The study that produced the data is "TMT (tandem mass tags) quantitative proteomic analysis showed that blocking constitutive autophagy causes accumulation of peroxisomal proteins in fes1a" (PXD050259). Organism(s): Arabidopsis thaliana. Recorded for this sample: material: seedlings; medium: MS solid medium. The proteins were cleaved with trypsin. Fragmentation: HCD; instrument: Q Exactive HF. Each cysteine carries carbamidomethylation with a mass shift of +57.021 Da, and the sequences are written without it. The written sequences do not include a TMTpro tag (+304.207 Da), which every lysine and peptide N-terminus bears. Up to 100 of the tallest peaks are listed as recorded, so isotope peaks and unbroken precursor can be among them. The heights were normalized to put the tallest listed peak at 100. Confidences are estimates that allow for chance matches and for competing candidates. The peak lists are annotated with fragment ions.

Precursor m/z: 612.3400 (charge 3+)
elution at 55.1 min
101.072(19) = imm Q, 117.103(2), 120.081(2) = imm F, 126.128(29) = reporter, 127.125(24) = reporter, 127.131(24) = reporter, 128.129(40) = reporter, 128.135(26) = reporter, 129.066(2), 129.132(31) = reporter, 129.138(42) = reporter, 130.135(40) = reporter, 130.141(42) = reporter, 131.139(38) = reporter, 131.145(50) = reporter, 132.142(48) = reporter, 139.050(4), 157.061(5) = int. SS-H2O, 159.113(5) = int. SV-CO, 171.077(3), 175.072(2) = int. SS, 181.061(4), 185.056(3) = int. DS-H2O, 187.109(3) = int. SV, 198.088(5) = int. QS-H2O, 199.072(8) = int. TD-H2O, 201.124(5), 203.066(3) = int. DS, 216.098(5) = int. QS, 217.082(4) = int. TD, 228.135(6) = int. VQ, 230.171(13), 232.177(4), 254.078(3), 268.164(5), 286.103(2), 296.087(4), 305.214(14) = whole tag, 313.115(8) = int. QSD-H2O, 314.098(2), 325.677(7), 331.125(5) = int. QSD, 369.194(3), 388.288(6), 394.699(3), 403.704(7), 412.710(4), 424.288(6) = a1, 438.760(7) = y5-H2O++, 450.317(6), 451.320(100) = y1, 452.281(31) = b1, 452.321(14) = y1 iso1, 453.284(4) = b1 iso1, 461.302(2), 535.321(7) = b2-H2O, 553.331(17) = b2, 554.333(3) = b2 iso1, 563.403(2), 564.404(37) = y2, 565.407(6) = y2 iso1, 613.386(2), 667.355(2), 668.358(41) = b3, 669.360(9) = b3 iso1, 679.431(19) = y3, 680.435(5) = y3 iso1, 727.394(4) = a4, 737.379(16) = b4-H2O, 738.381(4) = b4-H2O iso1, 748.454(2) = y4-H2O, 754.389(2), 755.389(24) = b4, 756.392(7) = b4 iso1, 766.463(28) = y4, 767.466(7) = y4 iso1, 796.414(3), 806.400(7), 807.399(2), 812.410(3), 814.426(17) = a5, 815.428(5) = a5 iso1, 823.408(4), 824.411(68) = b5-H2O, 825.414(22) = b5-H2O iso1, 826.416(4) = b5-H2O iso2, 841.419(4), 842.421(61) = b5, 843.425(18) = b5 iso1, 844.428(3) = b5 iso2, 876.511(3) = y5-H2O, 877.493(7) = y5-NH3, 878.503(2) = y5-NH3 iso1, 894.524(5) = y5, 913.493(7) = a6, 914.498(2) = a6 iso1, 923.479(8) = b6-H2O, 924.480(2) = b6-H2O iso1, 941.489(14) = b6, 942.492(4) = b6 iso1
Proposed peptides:
1. FTDSSVQSDIK (confidence 99%)
Modified residues: only the fixed ones
Backbone bonds with an ion: 10 of 10
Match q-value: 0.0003
Species: Arabidopsis thaliana
Observed mass: 1833.998 Da